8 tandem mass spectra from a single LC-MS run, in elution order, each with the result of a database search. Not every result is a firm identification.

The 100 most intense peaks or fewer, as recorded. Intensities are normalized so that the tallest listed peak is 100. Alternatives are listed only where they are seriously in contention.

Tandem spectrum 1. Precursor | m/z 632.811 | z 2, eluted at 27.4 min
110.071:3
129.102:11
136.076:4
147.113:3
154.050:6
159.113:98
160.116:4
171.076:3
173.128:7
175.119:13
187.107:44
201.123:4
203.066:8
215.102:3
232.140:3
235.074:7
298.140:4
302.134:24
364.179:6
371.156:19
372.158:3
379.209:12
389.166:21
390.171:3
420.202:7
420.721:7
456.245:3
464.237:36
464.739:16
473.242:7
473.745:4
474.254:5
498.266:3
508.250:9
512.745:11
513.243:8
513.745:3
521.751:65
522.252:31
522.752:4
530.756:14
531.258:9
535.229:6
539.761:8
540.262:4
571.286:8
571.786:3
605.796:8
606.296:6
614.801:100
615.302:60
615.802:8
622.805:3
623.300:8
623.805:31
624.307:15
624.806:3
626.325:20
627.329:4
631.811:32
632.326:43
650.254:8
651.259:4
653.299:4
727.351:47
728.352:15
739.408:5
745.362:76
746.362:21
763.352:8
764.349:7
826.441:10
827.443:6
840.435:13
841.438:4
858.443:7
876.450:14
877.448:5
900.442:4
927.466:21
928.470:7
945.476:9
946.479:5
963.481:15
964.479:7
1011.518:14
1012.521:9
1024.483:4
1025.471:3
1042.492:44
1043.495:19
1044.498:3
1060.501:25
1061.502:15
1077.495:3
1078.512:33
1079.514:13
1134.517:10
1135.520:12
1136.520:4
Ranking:
- KGNSLIDDMNR with an M+2 precursor (prob. 75%)
- another sequence or form (prob. 25%)
Annotated peaks:
mz,ion
175.12,y1
420.20,y3
535.23,y4
650.25,y5
1077.50,y9
1134.52,y10
622.81,precursor-H2O++
623.30,precursor-NH3++
631.81,precursor++
623.81,precursor-NH3++ iso1
624.31,precursor-NH3++ iso2
624.81,precursor-NH3++ iso3
651.26,y5 iso1
1135.52,y10 iso1
1136.52,y10 iso2

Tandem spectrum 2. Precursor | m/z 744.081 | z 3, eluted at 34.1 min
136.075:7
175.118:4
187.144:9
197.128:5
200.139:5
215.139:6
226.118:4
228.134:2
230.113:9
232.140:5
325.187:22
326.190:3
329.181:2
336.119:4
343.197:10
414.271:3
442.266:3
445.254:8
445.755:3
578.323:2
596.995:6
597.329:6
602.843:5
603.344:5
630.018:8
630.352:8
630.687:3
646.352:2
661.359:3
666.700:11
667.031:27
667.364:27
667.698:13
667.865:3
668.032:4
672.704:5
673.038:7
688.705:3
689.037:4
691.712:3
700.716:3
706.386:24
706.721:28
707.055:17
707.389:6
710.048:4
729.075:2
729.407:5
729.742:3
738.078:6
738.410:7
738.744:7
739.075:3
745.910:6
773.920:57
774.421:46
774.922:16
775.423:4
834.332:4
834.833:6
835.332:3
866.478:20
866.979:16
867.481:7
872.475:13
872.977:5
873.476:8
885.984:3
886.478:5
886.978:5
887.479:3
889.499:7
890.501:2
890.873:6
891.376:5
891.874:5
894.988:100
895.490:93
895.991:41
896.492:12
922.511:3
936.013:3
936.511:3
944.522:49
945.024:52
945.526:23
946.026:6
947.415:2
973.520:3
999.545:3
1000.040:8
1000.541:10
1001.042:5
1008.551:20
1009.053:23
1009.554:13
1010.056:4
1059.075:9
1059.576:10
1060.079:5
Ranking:
- ITQVGK(+57.02)GGVETLTPISFNRR (prob. 90%)
Annotated peaks:
mz,ion
175.12,y1
889.50,y7
445.25,y7++
602.84,y10++
773.92,y14++
866.48,y15++
894.99,y16++
944.52,y17++
630.02,y17+++
1008.55,y18++
672.70,y18+++
1059.08,y19++
706.39,y19+++
215.14,b2
343.20,b3
442.27,b4
872.48,y7-NH3
973.52,y8-NH3
885.98,y16-H2O++
886.48,y16-NH3++
936.01,y17-NH3++
999.55,y18-H2O++
1000.04,y18-NH3++
197.13,b2-H2O
325.19,b3-H2O
187.14,a2
414.27,a4
738.08,precursor-H2O+++
200.14,int QV-CO
228.13,int QV
230.11,int TQ
329.18,int TQV
326.19,b3-H2O iso1
445.76,y7++ iso1
603.34,y10++ iso1
630.35,y17+++ iso1
630.69,y17+++ iso2
673.04,y18+++ iso1
706.72,y19+++ iso1
707.06,y19+++ iso2
707.39,y19+++ iso3
738.41,precursor-H2O+++ iso1
738.74,precursor-H2O+++ iso2
739.08,precursor-H2O+++ iso3
774.42,y14++ iso1
774.92,y14++ iso2
775.42,y14++ iso3
866.98,y15++ iso1
867.48,y15++ iso2
873.48,y7-NH3 iso1
886.98,y16-NH3++ iso1
887.48,y16-NH3++ iso2
890.50,y7 iso1
895.49,y16++ iso1
895.99,y16++ iso2
896.49,y16++ iso3
936.51,y17-NH3++ iso1
945.02,y17++ iso1
945.53,y17++ iso2
946.03,y17++ iso3
1000.54,y18-NH3++ iso1
1001.04,y18-NH3++ iso2
1009.05,y18++ iso1
1009.55,y18++ iso2
1010.06,y18++ iso3
1059.58,y19++ iso1
1060.08,y19++ iso2

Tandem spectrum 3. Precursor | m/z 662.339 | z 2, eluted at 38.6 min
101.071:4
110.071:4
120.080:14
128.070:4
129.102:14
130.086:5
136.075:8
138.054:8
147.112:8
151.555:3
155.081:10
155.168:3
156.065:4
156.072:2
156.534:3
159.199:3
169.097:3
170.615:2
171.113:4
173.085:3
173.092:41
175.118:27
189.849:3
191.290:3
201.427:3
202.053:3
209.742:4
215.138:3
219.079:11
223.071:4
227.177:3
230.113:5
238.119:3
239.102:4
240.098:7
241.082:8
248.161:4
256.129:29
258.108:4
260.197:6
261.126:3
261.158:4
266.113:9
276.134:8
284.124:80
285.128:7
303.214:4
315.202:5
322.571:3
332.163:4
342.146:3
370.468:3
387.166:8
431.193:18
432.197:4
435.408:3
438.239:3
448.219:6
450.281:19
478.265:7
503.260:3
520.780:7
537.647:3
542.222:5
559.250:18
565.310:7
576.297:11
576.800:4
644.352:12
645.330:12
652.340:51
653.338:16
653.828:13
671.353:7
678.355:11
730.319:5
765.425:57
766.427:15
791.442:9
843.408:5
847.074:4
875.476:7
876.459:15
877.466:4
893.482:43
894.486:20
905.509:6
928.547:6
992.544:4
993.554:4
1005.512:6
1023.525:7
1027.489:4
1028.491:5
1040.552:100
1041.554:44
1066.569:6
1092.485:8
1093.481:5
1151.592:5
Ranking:
- (+26.02)-EQFQLSDFKR (prob. 90%)
Annotated peaks:
mz,ion
175.12,y1
303.21,y2
450.28,y3
565.31,y4
652.34,y5
765.43,y6
893.48,y7
1040.55,y8
520.78,y8++
156.07,b1
284.12,b2
431.19,b3
559.25,b4
875.48,y7-H2O
876.46,y7-NH3
438.24,y7-H2O++
1023.53,y8-NH3
1151.59,y9-NH3
576.30,y9-NH3++
266.11,b2-H2O
542.22,b4-NH3
128.07,a1
256.13,a2
653.83,precursor-NH3++
276.13,int QF
101.07,imm(Q)
120.08,imm(F)
285.13,b2 iso1
432.20,b3 iso1
576.80,y9-NH3++ iso1
653.34,y5 iso1
766.43,y6 iso1
877.47,y7-NH3 iso1
894.49,y7 iso1
1041.55,y8 iso1

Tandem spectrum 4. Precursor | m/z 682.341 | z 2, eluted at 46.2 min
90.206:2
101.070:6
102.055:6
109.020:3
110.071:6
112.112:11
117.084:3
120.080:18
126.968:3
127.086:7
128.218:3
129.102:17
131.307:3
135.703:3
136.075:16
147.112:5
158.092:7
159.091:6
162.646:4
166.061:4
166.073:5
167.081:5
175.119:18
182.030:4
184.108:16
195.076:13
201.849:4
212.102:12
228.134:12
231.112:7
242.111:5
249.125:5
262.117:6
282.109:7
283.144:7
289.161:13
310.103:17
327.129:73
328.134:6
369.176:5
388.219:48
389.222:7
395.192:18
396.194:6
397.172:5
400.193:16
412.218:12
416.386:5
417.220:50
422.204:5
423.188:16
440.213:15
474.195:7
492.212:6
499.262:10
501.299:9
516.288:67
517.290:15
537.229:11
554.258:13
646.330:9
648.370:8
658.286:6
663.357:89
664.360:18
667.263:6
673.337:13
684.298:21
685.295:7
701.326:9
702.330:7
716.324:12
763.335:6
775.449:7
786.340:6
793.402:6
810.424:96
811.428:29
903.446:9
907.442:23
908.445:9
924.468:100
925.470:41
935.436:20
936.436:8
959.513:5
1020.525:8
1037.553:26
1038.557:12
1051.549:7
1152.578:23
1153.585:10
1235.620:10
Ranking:
- (+26.02)-QGDLNFFVQNR (prob. 75%)
- another sequence or form (prob. 25%)
Annotated peaks:
mz,ion
175.12,y1
289.16,y2
417.22,y3
516.29,y4
663.36,y5
810.42,y6
924.47,y7
1037.55,y8
1152.58,y9
212.10,b2
327.13,b3
440.21,b4
554.26,b5
701.33,b6
158.09,y1-NH3
400.19,y3-NH3
499.26,y4-NH3
646.33,y5-NH3
793.40,y6-NH3
907.44,y7-NH3
1020.53,y8-NH3
195.08,b2-NH3
310.10,b3-NH3
422.20,b4-H2O
423.19,b4-NH3
537.23,b5-NH3
684.30,b6-NH3
127.09,a1
184.11,a2
412.22,a4
673.34,precursor-H2O++
228.13,int LN
262.12,int NF
101.07,imm(Q)
120.08,imm(F)
328.13,b3 iso1
517.29,y4 iso1
664.36,y5 iso1
685.30,b6-NH3 iso1
702.33,b6 iso1
811.43,y6 iso1
908.45,y7-NH3 iso1
925.47,y7 iso1
1038.56,y8 iso1
1153.59,y9 iso1

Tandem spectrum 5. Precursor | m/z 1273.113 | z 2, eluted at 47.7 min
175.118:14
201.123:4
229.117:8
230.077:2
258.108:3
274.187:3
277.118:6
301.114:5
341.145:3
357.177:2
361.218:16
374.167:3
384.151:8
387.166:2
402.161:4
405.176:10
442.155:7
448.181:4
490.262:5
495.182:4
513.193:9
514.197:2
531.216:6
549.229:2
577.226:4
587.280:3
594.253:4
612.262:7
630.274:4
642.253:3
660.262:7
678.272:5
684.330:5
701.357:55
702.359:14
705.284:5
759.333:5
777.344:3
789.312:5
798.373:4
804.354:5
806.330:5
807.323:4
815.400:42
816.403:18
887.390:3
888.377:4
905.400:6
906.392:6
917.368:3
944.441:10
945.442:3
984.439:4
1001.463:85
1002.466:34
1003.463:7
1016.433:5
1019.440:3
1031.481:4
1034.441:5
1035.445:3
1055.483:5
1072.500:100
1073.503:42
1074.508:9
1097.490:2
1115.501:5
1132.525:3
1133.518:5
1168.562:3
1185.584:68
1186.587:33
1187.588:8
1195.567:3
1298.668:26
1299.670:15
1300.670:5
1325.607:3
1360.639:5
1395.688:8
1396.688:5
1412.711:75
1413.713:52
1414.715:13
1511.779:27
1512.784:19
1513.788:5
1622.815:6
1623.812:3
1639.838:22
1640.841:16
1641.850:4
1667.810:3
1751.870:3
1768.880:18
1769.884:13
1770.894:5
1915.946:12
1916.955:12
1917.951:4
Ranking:
- VETN(+0.98)GGAFEQVNLLAGENPNESVR (prob. 95%)
Annotated peaks:
mz,ion
175.12,y1
274.19,y2
361.22,y3
490.26,y4
701.36,y6
815.40,y7
944.44,y8
1001.46,y9
1072.50,y10
1185.58,y11
1298.67,y12
1412.71,y13
1511.78,y14
1639.84,y15
1768.88,y16
1915.95,y17
229.12,b2
630.27,b7
777.34,b8
1034.44,b10
1133.52,b11
1360.64,b13
587.28,y5-NH3
684.33,y6-NH3
798.37,y7-NH3
984.44,y9-NH3
1055.48,y10-NH3
1168.56,y11-NH3
1395.69,y13-NH3
1622.82,y15-NH3
612.26,b7-H2O
759.33,b8-H2O
888.38,b9-H2O
1016.43,b10-H2O
1115.50,b11-H2O
201.12,a2
230.08,int N(+0.98)GG
258.11,int EQ
277.12,int FE
301.11,int GEN
341.15,int ENP
357.18,int EQV
387.17,int FEQ-H2O
405.18,int FEQ
702.36,y6 iso1
816.40,y7 iso1
945.44,y8 iso1
1002.47,y9 iso1
1003.46,y9 iso2
1035.45,b10 iso1
1073.50,y10 iso1
1074.51,y10 iso2
1186.59,y11 iso1
1187.59,y11 iso2
1299.67,y12 iso1
1300.67,y12 iso2
1396.69,y13-NH3 iso1
1413.71,y13 iso1
1414.72,y13 iso2
1512.78,y14 iso1
1513.79,y14 iso2
1623.81,y15-NH3 iso1
1640.84,y15 iso1
1641.85,y15 iso2
1769.88,y16 iso1
1770.89,y16 iso2
1916.96,y17 iso1
1917.95,y17 iso2

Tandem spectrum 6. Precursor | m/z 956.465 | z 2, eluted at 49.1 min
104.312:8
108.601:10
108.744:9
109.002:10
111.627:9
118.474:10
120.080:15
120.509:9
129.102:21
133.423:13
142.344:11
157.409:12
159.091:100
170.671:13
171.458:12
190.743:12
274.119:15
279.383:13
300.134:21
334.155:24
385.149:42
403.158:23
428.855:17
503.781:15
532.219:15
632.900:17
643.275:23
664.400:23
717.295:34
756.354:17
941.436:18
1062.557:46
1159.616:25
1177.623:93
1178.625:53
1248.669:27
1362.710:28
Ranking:
- ESWFNAPW(+15.99)VDELKFK (prob. 35%)
- another sequence or form (prob. 65%)
Annotated peaks:
mz,ion
664.40,y5
1177.62,y9
1248.67,y10
1362.71,y11
403.16,b3
129.10,y1-H2O
1062.56,y8-H2O
1159.62,y9-H2O
385.15,b3-H2O
532.22,b4-H2O
717.30,b6-H2O
274.12,int SW
300.13,int PW(+15.99)
334.16,int WF
643.28,int PW(+15.99)VDE
756.35,int PW(+15.99)VDEL
120.08,imm(F)
159.09,imm(W)
1178.63,y9 iso1

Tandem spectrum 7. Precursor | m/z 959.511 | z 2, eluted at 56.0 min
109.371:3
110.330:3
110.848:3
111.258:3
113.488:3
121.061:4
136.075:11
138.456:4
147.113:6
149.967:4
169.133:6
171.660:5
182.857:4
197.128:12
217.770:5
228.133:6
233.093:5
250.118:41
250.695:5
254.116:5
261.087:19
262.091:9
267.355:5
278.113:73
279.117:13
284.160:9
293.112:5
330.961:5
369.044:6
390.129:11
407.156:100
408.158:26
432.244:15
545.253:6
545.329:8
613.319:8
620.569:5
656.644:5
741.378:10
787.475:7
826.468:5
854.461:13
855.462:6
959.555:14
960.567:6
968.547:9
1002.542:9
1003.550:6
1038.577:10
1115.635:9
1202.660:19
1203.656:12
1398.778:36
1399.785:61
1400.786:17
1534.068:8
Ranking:
- NYELPVSLTDQIIAE(+14.02)AK (prob. 85%)
- another sequence or form (prob. 15%)
Annotated peaks:
mz,ion
147.11,y1
432.24,y4
545.33,y5
1002.54,y9
1115.64,y10
1202.66,y11
1398.78,y13
278.11,b2
407.16,b3
261.09,b2-NH3
390.13,b3-NH3
250.12,a2
169.13,int PV-CO
197.13,int PV
284.16,int PVS
293.11,int YE
613.32,int PVSLTD
136.08,imm(Y)
279.12,b2 iso1
408.16,b3 iso1
1003.55,y9 iso1
1203.66,y11 iso1
1399.79,y13 iso1
1400.79,y13 iso2

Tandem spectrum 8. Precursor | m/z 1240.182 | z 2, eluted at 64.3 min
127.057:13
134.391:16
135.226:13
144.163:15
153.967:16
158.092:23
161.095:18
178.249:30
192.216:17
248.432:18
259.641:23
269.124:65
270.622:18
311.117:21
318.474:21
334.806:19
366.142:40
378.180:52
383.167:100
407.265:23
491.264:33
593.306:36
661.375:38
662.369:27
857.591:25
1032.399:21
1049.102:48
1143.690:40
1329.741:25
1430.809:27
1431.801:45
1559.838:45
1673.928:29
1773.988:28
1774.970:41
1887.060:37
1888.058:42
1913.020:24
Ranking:
- (+26.02)-NQNPIITLETADKQLLGLIC(+57.02)AK (prob. 85%)
- another sequence or form (prob. 15%)
Annotated peaks:
mz,ion
378.18,y3
491.26,y4
661.38,y6
1143.69,y10
1430.81,y13
1559.84,y14
1773.99,y16
1887.06,y17
1049.10,y19++
269.12,b2
383.17,b3
593.31,b5
366.14,b3-NH3
1431.80,y13 iso1
1888.06,y17 iso1

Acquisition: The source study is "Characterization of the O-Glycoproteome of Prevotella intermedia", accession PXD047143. Sample from Prevotella intermedia ATCC 25611 = DSM 20706. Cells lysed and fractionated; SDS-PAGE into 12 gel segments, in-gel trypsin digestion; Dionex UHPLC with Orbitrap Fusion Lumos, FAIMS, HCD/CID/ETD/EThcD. The protease used was trypsin. Run on Orbitrap Fusion Lumos.